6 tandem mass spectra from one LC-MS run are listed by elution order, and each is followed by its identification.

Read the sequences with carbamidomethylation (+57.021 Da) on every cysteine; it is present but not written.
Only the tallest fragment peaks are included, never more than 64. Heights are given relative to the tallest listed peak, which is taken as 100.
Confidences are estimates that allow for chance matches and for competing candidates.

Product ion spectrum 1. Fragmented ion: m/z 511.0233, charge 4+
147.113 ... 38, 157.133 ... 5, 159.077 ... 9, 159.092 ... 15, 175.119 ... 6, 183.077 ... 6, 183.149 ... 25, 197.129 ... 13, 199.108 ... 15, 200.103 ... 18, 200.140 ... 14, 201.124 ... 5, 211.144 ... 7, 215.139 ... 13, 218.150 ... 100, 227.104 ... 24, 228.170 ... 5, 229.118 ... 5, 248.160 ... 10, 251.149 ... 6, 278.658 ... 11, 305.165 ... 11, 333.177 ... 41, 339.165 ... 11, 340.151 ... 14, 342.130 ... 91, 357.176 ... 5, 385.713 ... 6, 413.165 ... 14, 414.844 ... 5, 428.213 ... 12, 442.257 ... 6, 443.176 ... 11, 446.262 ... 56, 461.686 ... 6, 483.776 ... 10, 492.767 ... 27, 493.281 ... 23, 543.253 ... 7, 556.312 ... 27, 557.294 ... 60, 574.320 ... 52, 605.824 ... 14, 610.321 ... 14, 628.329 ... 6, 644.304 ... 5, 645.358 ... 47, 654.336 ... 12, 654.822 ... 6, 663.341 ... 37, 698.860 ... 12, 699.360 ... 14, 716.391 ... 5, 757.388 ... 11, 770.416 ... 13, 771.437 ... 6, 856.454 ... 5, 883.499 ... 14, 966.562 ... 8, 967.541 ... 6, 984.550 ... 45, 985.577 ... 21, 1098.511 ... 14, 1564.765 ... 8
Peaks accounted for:
| m/z | ion |
|---|---|
| 147.113 | y1 |
| 218.150 | y2 |
| 333.177 | y3 |
| 446.262 | y4 |
| 574.320 | y5 |
| 645.358 | y6 |
| 716.391 | y7 |
| 228.170 | b2 |
| 770.416 | b6 |
| 385.713 | b6++ |
| 883.499 | b7 |
| 442.257 | b7++ |
| 984.550 | b8 |
| 605.824 | b10++ |
| 663.341 | b11++ |
| 698.860 | b12++ |
| 200.140 | y2-H2O |
| 201.124 | y2-NH3 |
| 556.312 | y5-H2O |
| 557.294 | y5-NH3 |
| 278.658 | y5-H2O++ |
| 628.329 | y6-NH3 |
| 699.360 | y7-NH3 |
| 211.144 | b2-NH3 |
| 483.776 | b8-H2O++ |
| 654.336 | b11-H2O++ |
| 654.822 | b11-NH3++ |
| 197.129 | int. LT-H2O |
| 199.108 | int. TP |
| 200.103 | int. AQ |
| 215.139 | int. LT |
| 227.104 | int. PE |
| 229.118 | int. LD |
| 251.149 | int. HL |
| 342.130 | int. PED |
| 357.176 | int. QLD |
| 413.165 | int. PEDA |
| 428.213 | int. AQLD |
| 443.176 | int. TPED |
| 543.253 | int. IYEH |
Proposed peptides: {"KVIYEHLTPEDAAQLDAK": "firm, 99%"}
Monoisotopic mass: 2040.0528 Da
Share of listed intensity explained: 77%
From protein: Semialdehyde dehydrogenase NAD-binding domain-containing protein (BJF96_g8554, A0A2J8DS26)

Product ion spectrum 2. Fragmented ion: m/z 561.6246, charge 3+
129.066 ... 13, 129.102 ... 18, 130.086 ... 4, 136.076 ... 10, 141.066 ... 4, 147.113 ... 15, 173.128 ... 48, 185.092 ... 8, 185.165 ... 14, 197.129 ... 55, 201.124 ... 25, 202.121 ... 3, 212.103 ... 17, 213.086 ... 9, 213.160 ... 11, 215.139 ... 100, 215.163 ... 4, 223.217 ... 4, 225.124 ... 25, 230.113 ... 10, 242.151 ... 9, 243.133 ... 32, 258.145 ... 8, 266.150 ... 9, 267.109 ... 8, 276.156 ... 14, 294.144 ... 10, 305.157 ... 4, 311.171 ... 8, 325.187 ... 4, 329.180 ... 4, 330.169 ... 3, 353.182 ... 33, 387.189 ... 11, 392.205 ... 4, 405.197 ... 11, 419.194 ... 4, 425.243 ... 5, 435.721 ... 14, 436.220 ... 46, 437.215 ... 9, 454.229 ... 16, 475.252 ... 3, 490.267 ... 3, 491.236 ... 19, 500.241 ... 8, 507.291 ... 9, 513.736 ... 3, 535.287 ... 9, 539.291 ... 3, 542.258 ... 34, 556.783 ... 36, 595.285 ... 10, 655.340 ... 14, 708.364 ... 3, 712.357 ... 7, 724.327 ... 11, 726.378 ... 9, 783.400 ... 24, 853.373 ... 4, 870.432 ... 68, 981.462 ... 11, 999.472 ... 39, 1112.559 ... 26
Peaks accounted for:
| m/z | ion |
|---|---|
| 147.113 | y1 |
| 276.156 | y2 |
| 405.197 | y3 |
| 542.258 | y4 |
| 655.340 | y5 |
| 726.378 | y6 |
| 783.400 | y7 |
| 392.205 | y7++ |
| 870.432 | y8 |
| 435.721 | y8++ |
| 999.472 | y9 |
| 500.241 | y9++ |
| 1112.559 | y10 |
| 556.783 | y10++ |
| 243.133 | b2 |
| 129.102 | y1-H2O |
| 130.086 | y1-NH3 |
| 258.145 | y2-H2O |
| 387.189 | y3-H2O |
| 708.364 | y6-H2O |
| 981.462 | y9-H2O |
| 491.236 | y9-H2O++ |
| 712.357 | y13-NH3++ |
| 225.124 | b2-H2O |
| 353.182 | b3-H2O |
| 454.229 | b4-H2O |
| 215.139 | a2 |
| 129.066 | int. GA |
| 173.128 | int. TV-CO |
| 185.165 | int. VL-CO |
| 201.124 | int. TV |
| 202.121 | int. QT-CO |
| 212.103 | int. QT-H2O |
| 213.160 | int. VL |
| 230.113 | int. QT |
| 242.151 | int. LQ |
| 267.109 | int. HE |
| 311.171 | int. QTV-H2O |
| 329.180 | int. QTV |
| 330.169 | int. LES |
Proposed peptides: {"ELQTVLESGALHEEK": "firm, 99%"}
Monoisotopic mass: 1681.8523 Da
Share of listed intensity explained: 76%

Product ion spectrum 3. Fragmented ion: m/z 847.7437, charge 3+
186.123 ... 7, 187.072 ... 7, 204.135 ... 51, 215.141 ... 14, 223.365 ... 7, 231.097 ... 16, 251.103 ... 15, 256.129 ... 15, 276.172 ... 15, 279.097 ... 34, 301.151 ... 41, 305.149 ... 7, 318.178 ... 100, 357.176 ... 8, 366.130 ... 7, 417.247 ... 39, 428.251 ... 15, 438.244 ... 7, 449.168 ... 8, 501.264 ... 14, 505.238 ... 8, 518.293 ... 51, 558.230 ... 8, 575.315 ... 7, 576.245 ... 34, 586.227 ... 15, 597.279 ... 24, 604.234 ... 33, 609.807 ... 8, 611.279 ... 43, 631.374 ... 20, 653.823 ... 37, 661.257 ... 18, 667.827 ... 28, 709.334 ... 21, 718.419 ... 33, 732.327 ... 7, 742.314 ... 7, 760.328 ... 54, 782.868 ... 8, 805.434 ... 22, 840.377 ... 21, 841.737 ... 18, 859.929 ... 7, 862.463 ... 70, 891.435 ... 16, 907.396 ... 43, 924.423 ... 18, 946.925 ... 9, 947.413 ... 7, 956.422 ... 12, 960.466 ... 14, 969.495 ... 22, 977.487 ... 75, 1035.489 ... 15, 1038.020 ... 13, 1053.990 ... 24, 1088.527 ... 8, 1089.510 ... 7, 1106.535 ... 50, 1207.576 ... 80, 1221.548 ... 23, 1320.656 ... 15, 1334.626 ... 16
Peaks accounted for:
| m/z | ion |
|---|---|
| 204.135 | y2 |
| 318.178 | y3 |
| 417.247 | y4 |
| 518.293 | y5 |
| 631.374 | y6 |
| 718.419 | y7 |
| 805.434 | y8 |
| 862.463 | y9 |
| 977.487 | y10 |
| 1106.535 | y11 |
| 1207.576 | y12 |
| 1320.656 | y13 |
| 891.435 | y17++ |
| 969.495 | y19++ |
| 1038.020 | y20++ |
| 1088.527 | y21++ |
| 279.097 | b2 |
| 366.130 | b3 |
| 604.234 | b5 |
| 661.257 | b6 |
| 760.328 | b7 |
| 907.396 | b8 |
| 1035.489 | b9 |
| 1221.548 | b11 |
| 611.279 | b11++ |
| 1334.626 | b12 |
| 667.827 | b12++ |
| 782.868 | b14++ |
| 840.377 | b15++ |
| 186.123 | y2-H2O |
| 301.151 | y3-NH3 |
| 501.264 | y5-NH3 |
| 960.466 | y10-NH3 |
| 1089.510 | y11-NH3 |
| 449.168 | b4-H2O |
| 586.227 | b5-H2O |
| 742.314 | b7-H2O |
| 709.334 | b13-H2O++ |
| 946.925 | b18-H2O++ |
| 947.413 | b18-NH3++ |
| 1053.990 | b20-H2O++ |
| 251.103 | a2 |
| 576.245 | a5 |
| 732.327 | a7 |
| 841.737 | precursor-H2O+++ |
| 187.072 | int. GE |
| 215.141 | int. IT |
| 231.097 | int. TE |
| 276.172 | int. FK |
| 428.251 | int. KGEI |
Proposed peptides: {"YDSTHGVFKGEITEDGSSLTVNGK": "firm, 99%"}
Monoisotopic mass: 2540.2031 Da
Share of listed intensity explained: 89%

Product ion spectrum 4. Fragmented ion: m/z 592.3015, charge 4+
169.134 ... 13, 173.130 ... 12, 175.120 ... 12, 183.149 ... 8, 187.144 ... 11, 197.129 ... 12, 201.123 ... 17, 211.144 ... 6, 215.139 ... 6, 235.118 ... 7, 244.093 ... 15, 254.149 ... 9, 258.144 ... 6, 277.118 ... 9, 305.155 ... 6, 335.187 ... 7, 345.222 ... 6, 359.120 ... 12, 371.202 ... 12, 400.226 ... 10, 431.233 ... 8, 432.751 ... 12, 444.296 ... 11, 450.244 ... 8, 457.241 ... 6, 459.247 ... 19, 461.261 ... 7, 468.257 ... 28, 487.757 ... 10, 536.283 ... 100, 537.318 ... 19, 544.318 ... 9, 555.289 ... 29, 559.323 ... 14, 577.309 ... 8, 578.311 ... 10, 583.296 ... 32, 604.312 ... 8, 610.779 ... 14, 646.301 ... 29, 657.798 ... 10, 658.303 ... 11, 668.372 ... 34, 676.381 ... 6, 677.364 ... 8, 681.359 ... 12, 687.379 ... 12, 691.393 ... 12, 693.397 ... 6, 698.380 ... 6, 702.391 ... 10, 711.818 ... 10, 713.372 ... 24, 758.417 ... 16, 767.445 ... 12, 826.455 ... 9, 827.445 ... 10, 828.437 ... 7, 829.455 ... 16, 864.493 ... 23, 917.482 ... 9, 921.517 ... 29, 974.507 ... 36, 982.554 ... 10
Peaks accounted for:
| m/z | ion |
|---|---|
| 371.202 | y3 |
| 468.257 | y4 |
| 555.289 | y5 |
| 668.372 | y6 |
| 767.445 | y7 |
| 864.493 | y8 |
| 432.751 | y8++ |
| 921.517 | y9 |
| 461.261 | y9++ |
| 698.380 | b7 |
| 487.757 | b9++ |
| 450.244 | y4-H2O |
| 681.359 | b7-NH3 |
| 827.445 | b8-H2O |
| 657.798 | b13-H2O++ |
| 244.093 | int. DGA |
| 254.149 | int. GPV |
| 359.120 | int. DGAD |
| 658.303 | b13-H2O++ M+1 |
Proposed peptides: {"QLKVDGGFEDGADLGPVISPHSK": "good, 90%"}
Monoisotopic mass: 2365.1914 Da
Share of listed intensity explained: 32%

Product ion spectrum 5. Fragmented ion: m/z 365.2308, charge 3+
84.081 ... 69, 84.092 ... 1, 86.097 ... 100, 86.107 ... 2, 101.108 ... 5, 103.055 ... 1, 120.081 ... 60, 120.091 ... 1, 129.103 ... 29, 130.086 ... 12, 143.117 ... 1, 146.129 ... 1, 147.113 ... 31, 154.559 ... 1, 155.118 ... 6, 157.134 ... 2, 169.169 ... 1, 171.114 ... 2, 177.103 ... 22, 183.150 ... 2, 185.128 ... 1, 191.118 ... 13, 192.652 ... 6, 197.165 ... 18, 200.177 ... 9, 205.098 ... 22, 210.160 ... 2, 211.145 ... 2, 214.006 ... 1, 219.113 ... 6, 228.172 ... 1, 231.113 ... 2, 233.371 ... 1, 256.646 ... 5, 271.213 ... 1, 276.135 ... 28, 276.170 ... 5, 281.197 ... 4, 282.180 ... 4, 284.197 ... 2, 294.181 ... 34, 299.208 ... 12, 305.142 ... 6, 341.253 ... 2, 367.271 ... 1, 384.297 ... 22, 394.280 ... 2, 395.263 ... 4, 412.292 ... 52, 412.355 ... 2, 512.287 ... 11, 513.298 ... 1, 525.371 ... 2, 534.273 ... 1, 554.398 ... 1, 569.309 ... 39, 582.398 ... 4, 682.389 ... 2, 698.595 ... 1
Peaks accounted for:
| m/z | ion |
|---|---|
| 147.113 | y1 |
| 294.181 | y2 |
| 512.287 | y4 |
| 256.646 | y4++ |
| 569.309 | y5 |
| 682.389 | y6 |
| 228.172 | b2 |
| 299.208 | b3 |
| 412.292 | b4 |
| 525.371 | b5 |
| 582.398 | b6 |
| 129.103 | y1-H2O |
| 130.086 | y1-NH3 |
| 276.170 | y2-H2O |
| 210.160 | b2-H2O |
| 211.145 | b2-NH3 |
| 281.197 | b3-H2O |
| 282.180 | b3-NH3 |
| 394.280 | b4-H2O |
| 395.263 | b4-NH3 |
| 101.108 | a1 |
| 200.177 | a2 |
| 271.213 | a3 |
| 384.297 | a4 |
| 143.117 | int. VA-CO |
| 157.134 | int. AI-CO |
| 171.114 | int. VA |
| 177.103 | int. GF-CO |
| 185.128 | int. AI |
| 191.118 | int. FA-CO |
| 205.098 | int. GF |
| 219.113 | int. FA |
| 276.135 | int. GFA |
| 284.197 | int. VAI |
| 84.081 | imm(K-NH3) |
| 86.097 | imm(L/I) |
| 120.081 | imm(F) |
Proposed peptides: {"KVAILGFAFK": "firm, 99%"}
Monoisotopic mass: 1092.6696 Da
Share of listed intensity explained: 91%

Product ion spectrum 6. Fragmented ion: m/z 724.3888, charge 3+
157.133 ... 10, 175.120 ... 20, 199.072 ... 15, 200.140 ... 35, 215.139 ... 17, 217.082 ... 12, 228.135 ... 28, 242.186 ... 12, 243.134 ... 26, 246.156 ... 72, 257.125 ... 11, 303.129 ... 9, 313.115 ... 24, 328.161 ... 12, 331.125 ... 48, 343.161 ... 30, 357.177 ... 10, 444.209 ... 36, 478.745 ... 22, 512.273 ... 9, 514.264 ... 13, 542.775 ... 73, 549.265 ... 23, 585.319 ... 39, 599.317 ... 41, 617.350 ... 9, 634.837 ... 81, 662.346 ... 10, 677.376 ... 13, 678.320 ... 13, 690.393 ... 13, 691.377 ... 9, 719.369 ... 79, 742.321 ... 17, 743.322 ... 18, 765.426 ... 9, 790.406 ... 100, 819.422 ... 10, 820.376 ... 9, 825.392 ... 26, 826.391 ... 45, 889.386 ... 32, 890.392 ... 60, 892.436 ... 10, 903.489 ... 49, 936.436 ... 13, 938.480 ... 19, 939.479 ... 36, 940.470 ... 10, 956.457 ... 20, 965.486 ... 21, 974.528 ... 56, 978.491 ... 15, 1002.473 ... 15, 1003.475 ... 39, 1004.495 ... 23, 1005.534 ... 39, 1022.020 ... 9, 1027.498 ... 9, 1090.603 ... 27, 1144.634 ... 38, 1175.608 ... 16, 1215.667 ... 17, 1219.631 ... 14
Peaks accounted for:
| m/z | ion |
|---|---|
| 175.120 | y1 |
| 246.156 | y2 |
| 549.265 | y5 |
| 662.346 | y6 |
| 719.369 | y7 |
| 790.406 | y8 |
| 903.489 | y9 |
| 974.528 | y10 |
| 1144.634 | y12 |
| 1215.667 | y13 |
| 965.486 | y19++ |
| 1022.020 | y20++ |
| 242.186 | b2 |
| 819.422 | b7 |
| 478.745 | b8++ |
| 514.264 | b9++ |
| 542.775 | b10++ |
| 599.317 | b11++ |
| 634.837 | b12++ |
| 691.377 | b13++ |
| 938.480 | b8-H2O |
| 215.139 | int. LT |
Proposed peptides: {"KLFSVDEHAGIAIAGLTSDAR": "firm, 99%"}
Monoisotopic mass: 2170.1382 Da
Share of listed intensity explained: 47%

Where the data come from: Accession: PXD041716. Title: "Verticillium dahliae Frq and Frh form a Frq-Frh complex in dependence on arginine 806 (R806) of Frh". The sample comes from Verticillium dahliae JR2. Digestion was done with trypsin. Peptides were fragmented with HCD and the spectra were recorded on Q Exactive HF.